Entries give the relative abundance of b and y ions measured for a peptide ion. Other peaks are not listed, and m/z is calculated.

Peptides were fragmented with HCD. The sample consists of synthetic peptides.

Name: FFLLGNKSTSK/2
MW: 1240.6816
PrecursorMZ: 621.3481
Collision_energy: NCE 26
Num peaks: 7
295.144 899 b_2
408.228 599 b_3
474.280 699 y_9^2
547.814 300 y_10^2
721.384 999 y_7
834.468 799 y_8
947.552 699 y_9

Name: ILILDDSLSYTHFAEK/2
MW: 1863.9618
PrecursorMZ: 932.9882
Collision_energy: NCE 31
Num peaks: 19
147.113 50 y_1
227.175 999 b_2
340.259 280 b_3
347.193 130 y_3
494.261 90 y_4
631.320 190 y_5
649.307 50 y_11^2
706.820 70 y_12^2
732.367 140 y_6
763.362 150 y_13^2
819.904 120 y_14^2
895.431 140 y_7
982.463 300 y_8
1095.547 110 y_9
1182.579 180 y_10
1297.606 240 y_11
1412.633 390 y_12
1525.717 380 y_13
1638.801 180 y_14

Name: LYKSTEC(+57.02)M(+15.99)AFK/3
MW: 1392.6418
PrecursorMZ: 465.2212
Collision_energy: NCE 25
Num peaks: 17
147.113 80 y_1
277.155 50 b_2
294.181 50 y_2
336.646 50 y_5^2
361.690 30 b_6^2
365.218 60 y_3
441.705 10 b_7^2
512.254 60 y_4
550.741 60 b_9^2
559.254 599 y_9^2
593.329 10 b_5
640.786 999 y_10^2
672.284 140 y_5
722.372 20 b_6
801.327 30 y_6
902.375 30 y_7
989.407 190 y_8

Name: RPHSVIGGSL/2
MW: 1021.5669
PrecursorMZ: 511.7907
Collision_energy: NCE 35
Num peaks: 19
110.071 60 H immonium
132.102 599 y_1
219.134 589 y_2
254.161 509 b_2
276.155 50 y_3
289.164 320 b_5^2
333.177 50 y_4
345.706 130 b_6^2
374.217 220 b_7^2
391.220 120 b_3
402.727 250 b_8^2
446.243 130 b_9^2
478.252 300 b_4
577.320 999 b_5
690.405 619 b_6
747.426 370 b_7
769.420 60 y_8
804.448 699 b_8
891.480 370 b_9

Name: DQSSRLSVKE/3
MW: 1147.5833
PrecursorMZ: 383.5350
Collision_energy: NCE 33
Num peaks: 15
148.060 919 y_1
188.116 30 y_3^2
231.632 30 y_4^2
244.093 350 b_2
276.155 999 y_2
331.125 40 b_3
366.224 50 y_6^2
375.224 210 y_3
409.740 430 y_7^2
453.256 709 y_8^2
462.256 260 y_4
501.272 40 b_9^2
575.340 70 y_5
731.441 30 y_6
818.473 40 y_7

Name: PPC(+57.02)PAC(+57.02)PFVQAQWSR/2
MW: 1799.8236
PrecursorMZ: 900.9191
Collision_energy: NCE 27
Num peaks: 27
175.119 30 y_1
195.113 30 b_2
262.151 30 y_2
355.143 519 b_3
448.230 30 y_3
523.233 70 b_5
576.289 30 y_4
639.806 60 y_10^2
647.326 70 y_5
683.264 210 b_6
723.851 320 y_12^2
775.385 150 y_6
803.866 709 y_13^2
852.393 949 y_14^2
874.453 60 y_7
927.385 50 b_8
1021.521 20 y_8
1026.454 110 b_9
1118.574 799 y_9
1154.512 50 b_10
1225.549 30 b_11
1278.605 210 y_10
1349.642 80 y_11
1353.608 30 b_12
1446.695 999 y_12
1606.725 200 y_13
1703.778 30 y_14

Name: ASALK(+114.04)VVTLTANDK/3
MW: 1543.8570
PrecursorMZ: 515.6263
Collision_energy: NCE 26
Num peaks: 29
147.113 40 y_1
159.076 130 b_2
230.114 50 b_3
262.140 30 y_2
274.637 40 y_5^2
293.171 10 b_5^2
331.179 50 y_6^2
342.706 50 b_6^2
343.198 70 b_4
376.183 100 y_3
381.703 40 y_7^2
392.240 30 b_7^2
431.237 30 y_8^2
442.764 40 b_8^2
447.220 240 y_4
548.267 789 y_5
585.336 150 b_5
601.841 160 y_10^2
658.383 150 y_11^2
661.352 410 y_6
684.404 490 b_6
693.901 140 y_12^2
737.417 50 y_13^2
762.399 999 y_7
783.472 120 b_7
861.468 220 y_8
884.520 120 b_8
960.536 130 y_9
997.604 30 b_9

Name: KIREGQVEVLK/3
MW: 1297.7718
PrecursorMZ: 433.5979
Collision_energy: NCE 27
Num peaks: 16
147.113 375 y_1
242.186 42 b_2
260.197 125 y_2
356.709 42 b_6^2
359.265 83 y_3
406.243 83 b_7^2
470.764 375 b_8^2
488.308 146 y_4
520.298 479 b_9^2
529.304 250 y_9^2
576.840 146 b_10^2
585.846 999 y_10^2
587.376 146 y_5
712.410 42 b_6
940.521 62 b_8
1039.589 62 b_9

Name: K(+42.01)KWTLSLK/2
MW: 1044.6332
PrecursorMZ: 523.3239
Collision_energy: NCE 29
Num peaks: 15
147.113 350 y_1
260.197 130 y_2
299.208 440 b_2
347.229 180 y_3
393.729 30 b_6^2
438.271 60 y_7^2
460.313 80 y_4
485.287 110 b_3
561.361 200 y_5
586.335 40 b_4
699.419 90 b_5
747.440 999 y_6
786.451 160 b_6
875.535 200 y_7
899.535 180 b_7

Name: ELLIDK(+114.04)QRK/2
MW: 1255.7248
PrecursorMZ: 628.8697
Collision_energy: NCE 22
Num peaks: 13
243.134 599 b_2
356.218 569 b_3
431.272 150 y_3
451.264 420 y_6^2
469.302 110 b_4
507.806 999 y_7^2
555.817 110 b_8^2
564.348 300 y_8^2
584.329 170 b_5
673.410 529 y_4
788.437 849 y_5
901.521 659 y_6
1014.605 380 y_7

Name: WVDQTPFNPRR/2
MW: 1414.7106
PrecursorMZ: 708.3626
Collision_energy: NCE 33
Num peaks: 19
175.119 330 y_1
286.155 120 b_2
393.722 100 y_6^2
401.182 50 b_3
428.273 100 y_3
444.246 50 y_7^2
508.275 999 y_8^2
529.241 20 b_4
542.316 20 y_4
565.789 160 y_9^2
615.323 80 y_10^2
630.288 50 b_5
689.384 20 y_5
786.437 170 y_6
887.485 30 y_7
1015.543 20 y_8
1130.570 90 y_9
1229.639 10 y_10
1241.606 100 b_10

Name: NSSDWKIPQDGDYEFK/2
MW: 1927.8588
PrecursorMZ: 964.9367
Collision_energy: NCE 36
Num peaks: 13
147.113 140 y_1
202.082 280 b_2
294.181 400 y_2
404.141 460 b_4
586.287 250 y_4
590.221 210 b_5
701.314 60 y_5
718.315 60 b_6
758.336 260 y_6
831.400 350 b_7
873.362 180 y_7
1098.474 999 y_9
1211.558 210 y_10